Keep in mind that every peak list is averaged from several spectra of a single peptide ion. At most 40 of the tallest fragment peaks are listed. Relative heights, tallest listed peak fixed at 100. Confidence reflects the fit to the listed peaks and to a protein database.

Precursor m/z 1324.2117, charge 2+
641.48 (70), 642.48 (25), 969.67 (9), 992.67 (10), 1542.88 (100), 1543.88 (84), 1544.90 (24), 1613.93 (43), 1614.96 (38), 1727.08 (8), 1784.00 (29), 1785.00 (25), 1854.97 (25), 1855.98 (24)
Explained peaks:
- y6, 641.48
- y9 +QSL, 969.67
- y15, 1542.88
- y16 +A, 1613.93
- y17 +L, 1727.08
- y18 +G, 1784.00
- y19 +A, 1854.97
- y6 iso1, 642.48
- y15 iso1, 1543.88
- y16 iso1, 1614.96
- y18 iso1, 1785.00
- y19 iso1, 1855.98
Potential peptides: {"LPAGAGAVGVAGLAPSSSSQQSLPAQVAR": "fairly high"}
Modified residues: none
Theoretical neutral mass: 2646.4089 Da

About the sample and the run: Origin (species): Zea mays. How were the ions fragmented? By HCD. Fragments were measured at unit resolution, so match them within 0.5 m/z.